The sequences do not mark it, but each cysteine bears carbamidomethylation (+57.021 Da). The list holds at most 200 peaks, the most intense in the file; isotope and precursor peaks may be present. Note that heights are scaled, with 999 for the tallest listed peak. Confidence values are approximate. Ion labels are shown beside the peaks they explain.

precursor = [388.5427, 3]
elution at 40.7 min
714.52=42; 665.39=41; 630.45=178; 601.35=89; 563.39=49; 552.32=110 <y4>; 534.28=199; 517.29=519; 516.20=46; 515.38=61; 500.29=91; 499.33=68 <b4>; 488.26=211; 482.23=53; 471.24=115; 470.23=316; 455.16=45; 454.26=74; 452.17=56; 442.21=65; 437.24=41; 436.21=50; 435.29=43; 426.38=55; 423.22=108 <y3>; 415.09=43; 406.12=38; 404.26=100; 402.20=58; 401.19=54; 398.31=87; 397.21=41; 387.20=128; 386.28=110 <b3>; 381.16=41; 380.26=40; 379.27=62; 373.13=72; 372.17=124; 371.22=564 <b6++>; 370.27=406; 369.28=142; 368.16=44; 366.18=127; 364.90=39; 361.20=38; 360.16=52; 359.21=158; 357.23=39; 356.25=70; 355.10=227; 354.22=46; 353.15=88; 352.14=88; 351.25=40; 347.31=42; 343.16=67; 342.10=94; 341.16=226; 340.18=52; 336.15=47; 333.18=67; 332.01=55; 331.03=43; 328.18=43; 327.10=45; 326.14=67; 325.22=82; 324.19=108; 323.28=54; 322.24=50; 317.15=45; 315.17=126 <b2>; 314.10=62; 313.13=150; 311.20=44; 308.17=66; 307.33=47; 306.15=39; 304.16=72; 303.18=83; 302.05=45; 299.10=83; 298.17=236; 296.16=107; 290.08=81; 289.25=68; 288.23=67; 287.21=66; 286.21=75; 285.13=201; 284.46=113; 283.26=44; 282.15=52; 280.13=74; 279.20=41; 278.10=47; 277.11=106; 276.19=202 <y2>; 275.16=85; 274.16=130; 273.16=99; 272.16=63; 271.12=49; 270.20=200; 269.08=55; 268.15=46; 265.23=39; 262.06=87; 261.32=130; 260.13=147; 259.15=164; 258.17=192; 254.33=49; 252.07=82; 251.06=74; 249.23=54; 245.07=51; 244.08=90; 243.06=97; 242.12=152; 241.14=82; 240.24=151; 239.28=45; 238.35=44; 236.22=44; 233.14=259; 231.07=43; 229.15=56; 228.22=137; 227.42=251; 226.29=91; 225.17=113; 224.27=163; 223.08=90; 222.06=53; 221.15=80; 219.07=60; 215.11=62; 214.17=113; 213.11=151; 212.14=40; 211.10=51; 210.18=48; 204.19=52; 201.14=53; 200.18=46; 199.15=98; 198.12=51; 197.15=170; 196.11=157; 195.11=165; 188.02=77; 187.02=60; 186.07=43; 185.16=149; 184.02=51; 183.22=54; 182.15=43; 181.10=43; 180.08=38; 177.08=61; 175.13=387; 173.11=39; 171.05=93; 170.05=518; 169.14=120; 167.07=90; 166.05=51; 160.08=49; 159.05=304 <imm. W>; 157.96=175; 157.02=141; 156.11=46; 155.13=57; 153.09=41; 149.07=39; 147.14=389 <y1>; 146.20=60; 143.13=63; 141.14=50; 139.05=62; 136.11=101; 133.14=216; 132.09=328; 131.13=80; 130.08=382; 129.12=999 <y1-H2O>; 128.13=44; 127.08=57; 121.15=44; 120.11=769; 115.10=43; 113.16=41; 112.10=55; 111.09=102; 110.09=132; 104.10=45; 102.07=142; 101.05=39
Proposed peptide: WKALIEM(+15.99)EK
Confidence: 99%
Alternative assignments: n/a
Formula: C53H86N12O15S; Theoretical neutral mass: 1162.6056 Da; Mass error: +0.5 ppm; Explained intensity: 14%; Cleavages seen: 7 of 8; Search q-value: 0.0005; Protein: Non-POU domain-containing octamer-binding protein (Nono, Q99K48); Organism: Mus musculus

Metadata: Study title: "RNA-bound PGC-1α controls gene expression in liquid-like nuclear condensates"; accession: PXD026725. Species of origin: Mus musculus. Peptides were produced with trypsin as the protease. The fragment scans are low resolution (about ±0.5 m/z).